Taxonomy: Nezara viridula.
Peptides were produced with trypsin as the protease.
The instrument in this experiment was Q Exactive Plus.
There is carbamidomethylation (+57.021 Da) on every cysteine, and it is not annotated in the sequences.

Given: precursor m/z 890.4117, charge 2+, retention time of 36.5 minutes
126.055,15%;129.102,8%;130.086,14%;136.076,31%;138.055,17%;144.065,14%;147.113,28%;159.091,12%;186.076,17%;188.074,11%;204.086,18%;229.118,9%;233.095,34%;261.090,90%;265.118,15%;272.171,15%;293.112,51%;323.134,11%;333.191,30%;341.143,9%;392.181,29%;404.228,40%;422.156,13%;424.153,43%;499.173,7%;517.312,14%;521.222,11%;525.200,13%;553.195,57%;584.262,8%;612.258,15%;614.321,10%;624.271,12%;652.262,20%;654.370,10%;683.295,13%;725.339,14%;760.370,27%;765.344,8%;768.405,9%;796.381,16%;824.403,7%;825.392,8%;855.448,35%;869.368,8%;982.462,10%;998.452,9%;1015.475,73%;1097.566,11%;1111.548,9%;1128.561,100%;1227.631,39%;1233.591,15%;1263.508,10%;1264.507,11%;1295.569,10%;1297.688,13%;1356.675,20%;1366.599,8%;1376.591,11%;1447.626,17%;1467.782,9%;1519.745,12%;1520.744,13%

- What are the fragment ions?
  y1 (147.113), y2 (333.191), y3 (404.228), y4 (517.312), y5 (654.370), y6 (768.405), y7 (855.448), y8 (1015.475), y9 (1128.561), y10 (1227.631), y10 2+ (614.321), y11 (1356.675), y12 (1519.745), y12 2+ (760.370), b2 (261.090), b3 (424.153), b4 (553.195), b5 (652.262), b6 (765.344), b10 (1263.508), b11 (1376.591), b12 (1447.626), y1-H2O (129.102), y1-NH3 (130.086), y8-NH3 (998.452), a2 (233.095), a4 (525.200), a5 (624.271), internal EV (229.118), internal EY-CO (265.118), internal EY (293.112), internal YEV (392.181), internal EYE (422.156), internal CSNH (499.173), internal EYEV (521.222), immonium Y (136.076), immonium W (159.091), b10 iso1 (1264.507), y12 iso1 (1520.744)

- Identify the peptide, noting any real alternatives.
  MEYEVLCSNHIAWK
Confidence in the match: secure, 99%

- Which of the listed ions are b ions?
  b2, b3, b4, b5, b6, b10, b11 and b12.

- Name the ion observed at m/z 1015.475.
  What appears at m/z 1015.475 is y8, namely the last 8 residues (CSNHIAWK), charge 1+.

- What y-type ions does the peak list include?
  y1, y2, y3, y4, y5, y6, y7, y8, y9, y10, y11 and y12.